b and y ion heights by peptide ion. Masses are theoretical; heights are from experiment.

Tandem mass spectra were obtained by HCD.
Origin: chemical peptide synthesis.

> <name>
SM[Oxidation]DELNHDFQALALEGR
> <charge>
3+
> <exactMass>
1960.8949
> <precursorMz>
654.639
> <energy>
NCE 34
Ion m/z,Int.,label
175.1190,839,y1
181.0951,90,y3++
232.1404,393,y2
235.0747,231,b2
361.1830,143,y3
474.2671,226,y4
545.3042,999,y5
628.8228,132,y11++
658.3882,555,y6
729.4254,573,y7
857.4839,235,y8
1004.5524,266,y9
1105.4255,131,b9
1119.5793,204,y10

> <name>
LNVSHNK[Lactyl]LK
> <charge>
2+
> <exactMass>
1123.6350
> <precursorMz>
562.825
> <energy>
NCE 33
Ion m/z,Int.,label
147.1128,271,y1
228.1343,999,b2
260.1969,96,y2
327.2027,87,b3
356.2110,149,y5++
399.7271,181,y6++
433.2299,35,b7++
449.2613,270,y7++
460.3130,128,y3
506.2827,404,y8++
574.3559,304,y4
665.3365,49,b6
711.4148,410,y5
798.4468,976,y6
865.4526,155,b7
897.5153,499,y7
978.5367,86,b8
1011.5582,165,y8

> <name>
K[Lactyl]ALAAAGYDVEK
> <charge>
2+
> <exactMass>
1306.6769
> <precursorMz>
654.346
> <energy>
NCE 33
Ion m/z,Int.,label
147.1128,145,y1
272.1605,878,b2
276.1554,137,y2
375.2238,172,y3
385.2445,999,b3
391.1900,3,y7++
456.2816,118,b4
467.2375,4,b9++
490.2508,195,y4
527.3188,52,b5
598.3559,21,b6
653.3141,90,y5
655.3774,12,b7
710.3356,361,y6
781.3727,523,y7
818.4407,4,b8
852.4098,776,y8
923.4469,956,y9
933.4677,27,b9
1036.5310,968,y10
1107.5681,330,y11

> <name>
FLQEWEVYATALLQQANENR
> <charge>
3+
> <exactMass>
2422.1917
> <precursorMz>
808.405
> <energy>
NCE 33
Ion m/z,Int.,label
175.1190,271,y1
261.1598,189,b2
289.1619,239,y2
366.1752,149,y6++
389.2183,92,b3
418.2045,110,y3
532.2474,285,y4
603.2845,440,y5
704.3402,98,b5
731.3431,721,y6
833.3828,255,b6
859.4017,999,y7
932.4512,417,b7
972.4857,677,y8
1085.5698,252,y9
1095.5145,84,b8
1166.5516,89,b9
1257.6545,209,y11
1328.6917,97,y12

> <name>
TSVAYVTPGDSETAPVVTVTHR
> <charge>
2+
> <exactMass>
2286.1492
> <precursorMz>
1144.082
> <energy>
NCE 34
Ion m/z,Int.,label
175.1190,181,y1
288.1554,165,b3
359.1925,288,b4
712.4100,82,y6
783.3995,101,y15++
908.5312,560,y8
979.5684,140,y9
1080.6160,100,y10
1296.6907,331,y12
1468.7390,81,y14
1565.7919,999,y15
1666.8395,334,y16
1765.9080,95,y17

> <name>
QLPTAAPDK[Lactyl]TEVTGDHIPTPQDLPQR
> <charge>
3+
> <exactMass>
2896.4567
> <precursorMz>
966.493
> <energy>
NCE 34
Ion m/z,Int.,label
175.1190,532,y1
242.1499,156,b2
339.2027,54,b3
400.2303,127,y3
513.3143,332,y4
853.4526,131,y7
954.5003,49,y8
1051.5531,999,y9
1052.5371,652,y18++
1158.5769,87,y20++
1164.6372,109,y10
1596.7751,54,b15

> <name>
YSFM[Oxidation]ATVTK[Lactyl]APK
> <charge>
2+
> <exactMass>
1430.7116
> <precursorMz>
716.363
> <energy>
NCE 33
Ion m/z,Int.,label
147.1128,176,y1
244.1656,651,y2
251.1026,224,b2
315.2027,319,y3
398.1711,101,b3
515.3188,153,y4
517.7812,62,y9++
545.2064,70,b4
591.3154,85,y10++
616.2436,25,b5
616.3665,467,y5
715.4349,359,y6
816.4825,614,y7
887.5197,999,y8
1034.5551,299,y9
1181.6234,70,y10
1268.6555,58,y11

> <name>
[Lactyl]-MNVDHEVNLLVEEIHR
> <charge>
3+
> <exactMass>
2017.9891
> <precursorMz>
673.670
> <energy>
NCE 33
Ion m/z,Int.,label
156.5926,7,y2++
175.1190,266,y1
204.0689,76,b1
213.1346,10,y3++
277.6559,8,y4++
312.1779,110,y2
318.1118,117,b2
342.1772,26,y5++
391.7114,66,y6++
417.1802,31,b3
425.2619,177,y3
448.2534,27,y7++
449.1922,17,b7++
506.2137,15,b8++
532.2072,8,b4
554.3045,306,y4
562.7557,70,b9++
619.2977,8,b10++
669.2661,91,b5
683.3471,785,y5
744.4019,20,y12++
782.4155,999,y6
798.3087,269,b6
801.9153,12,y13++
895.4996,320,y7
897.3771,287,b7
908.4710,19,y15++
1008.5837,45,y8
1011.4200,841,b8
1122.6266,57,y9
1124.5040,551,b9
1221.6949,27,y10
1237.5881,95,b10
1336.6566,12,b11
1350.7375,19,y11
1594.7417,8,b13

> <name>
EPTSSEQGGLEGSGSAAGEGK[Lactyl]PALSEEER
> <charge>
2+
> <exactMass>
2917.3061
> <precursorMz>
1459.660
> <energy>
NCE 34
Ion m/z,Int.,label
175.1190,132,y1
304.1616,166,y2
433.2041,86,y3
562.2467,99,y4
649.2787,276,y5
762.3629,96,y6
930.4527,999,y8
1187.5902,244,y10
1373.6543,182,y12
1444.6914,123,y13
1515.7285,90,y14
1659.7820,70,y16
1803.8356,98,y18

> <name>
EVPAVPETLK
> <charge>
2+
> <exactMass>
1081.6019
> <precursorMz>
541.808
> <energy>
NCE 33
Ion m/z,Int.,label
147.1128,92,y1
229.1183,70,b2
260.1969,26,y2
326.1711,7,b3
343.7078,8,y6++
361.2445,86,y3
397.2082,20,b4
427.7527,716,y8++
490.2871,16,y4
496.2766,4,b5
587.3399,999,y5
593.3293,6,b6
686.4083,324,y6
757.4454,318,y7
854.4982,471,y8